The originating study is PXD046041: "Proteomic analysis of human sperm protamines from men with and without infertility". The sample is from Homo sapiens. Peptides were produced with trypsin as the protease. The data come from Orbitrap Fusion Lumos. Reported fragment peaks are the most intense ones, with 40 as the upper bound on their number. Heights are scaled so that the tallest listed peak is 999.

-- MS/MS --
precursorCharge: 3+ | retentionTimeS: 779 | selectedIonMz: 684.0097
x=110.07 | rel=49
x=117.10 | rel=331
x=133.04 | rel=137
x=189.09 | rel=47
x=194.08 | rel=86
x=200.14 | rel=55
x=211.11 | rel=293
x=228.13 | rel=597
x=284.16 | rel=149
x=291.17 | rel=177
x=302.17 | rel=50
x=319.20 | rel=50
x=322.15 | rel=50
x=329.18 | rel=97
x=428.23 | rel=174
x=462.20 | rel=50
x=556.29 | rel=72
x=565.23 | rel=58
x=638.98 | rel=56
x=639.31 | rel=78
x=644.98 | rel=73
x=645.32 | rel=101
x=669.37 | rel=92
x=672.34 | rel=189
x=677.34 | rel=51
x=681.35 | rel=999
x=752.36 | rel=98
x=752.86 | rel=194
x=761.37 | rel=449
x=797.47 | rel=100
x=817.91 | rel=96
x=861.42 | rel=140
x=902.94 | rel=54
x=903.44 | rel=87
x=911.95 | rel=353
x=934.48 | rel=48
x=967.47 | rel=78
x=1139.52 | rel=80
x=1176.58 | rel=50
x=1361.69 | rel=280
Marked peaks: {"y3 +GSK": 291.17, "y4 +H": 428.23, "y5 +Q": 556.29, "y6 +L": 669.37, "y7 +K": 797.47, "y12": 1361.69, "y12²⁺": 681.35, "y13²⁺ +C(+57.02)": 761.37, "y14²⁺ +L": 817.91, "y15²⁺ +S": 861.42, "y16²⁺ +T": 911.95, "b2 +VQ": 228.13, "b3 +T": 329.18, "y10-NH3": 1176.58, "y12-H2O²⁺": 672.34, "y13-H2O²⁺": 752.36, "y13-NH3²⁺": 752.86, "y16-H2O²⁺": 902.94, "y16-NH3²⁺": 903.44, "y17-NH3²⁺": 967.47, "b2-NH3": 211.11, "a2": 200.14, "internal-TS": 189.09, "internal-TSL-H2O": 284.16, "internal-TSL": 302.17, "internal-PAH(+15.99)": 322.15, "internal-TSLC(+57.02)": 462.20, "immonium H": 110.07, "immonium C(cam)": 133.04}
Possible sequences:
  VQTSLC(+57.02)PAH(+15.99)QDKLQHGSK (0.60)
  VQTSLC(+57.02)P(+15.99)AHQDKLQHGSK (0.10)
Positional isomers that this scan does not fully resolve.